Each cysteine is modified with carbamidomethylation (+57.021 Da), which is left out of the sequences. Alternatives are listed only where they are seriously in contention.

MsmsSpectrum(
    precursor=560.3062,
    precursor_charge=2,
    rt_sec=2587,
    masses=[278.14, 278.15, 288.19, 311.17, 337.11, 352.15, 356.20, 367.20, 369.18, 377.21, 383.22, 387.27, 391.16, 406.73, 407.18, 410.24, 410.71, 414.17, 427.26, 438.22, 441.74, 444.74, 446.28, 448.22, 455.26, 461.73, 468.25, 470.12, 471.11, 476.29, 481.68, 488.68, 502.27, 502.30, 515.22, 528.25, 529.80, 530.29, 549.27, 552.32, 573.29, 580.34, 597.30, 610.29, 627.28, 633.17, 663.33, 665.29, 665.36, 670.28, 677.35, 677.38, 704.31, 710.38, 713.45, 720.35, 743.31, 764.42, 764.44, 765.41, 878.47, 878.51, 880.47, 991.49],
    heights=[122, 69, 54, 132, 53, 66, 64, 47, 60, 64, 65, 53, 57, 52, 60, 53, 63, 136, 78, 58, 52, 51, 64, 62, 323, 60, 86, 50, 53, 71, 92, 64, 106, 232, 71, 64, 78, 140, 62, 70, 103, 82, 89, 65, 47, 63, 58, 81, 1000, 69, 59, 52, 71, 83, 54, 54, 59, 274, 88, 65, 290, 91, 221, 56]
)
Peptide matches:
  AGLNVYDVLR	almost certain, 99%
Chemical formula: C50H82N14O15; Calculated monoisotopic mass: 1118.6084 Da; Intensity explained: 35%; Bonds covered: 5 of 9; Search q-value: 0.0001; Source protein: Large ribosomal subunit protein uL4 (rplD, B8H4D5); Protein positions: 179-188; Organism: Caulobacter vibrioides; Specificity: one end was not made by the enzyme; Stretches of unproven order: A1-L3, V8-R10
Fragment annotation: 356.20 = b(4), 387.27 = y(3), 455.26 = b(5), 502.30 = y(4), 665.36 = y(5), 764.42 = y(6), 878.47 = y(7)

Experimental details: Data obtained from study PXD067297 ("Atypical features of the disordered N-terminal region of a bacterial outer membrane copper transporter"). Organism of origin: Caulobacter vibrioides NA1000. Experimental condition: strain: NA1000; medium: PYE. The proteins had been digested by trypsin. The mass spectrometer was timsTOF Pro.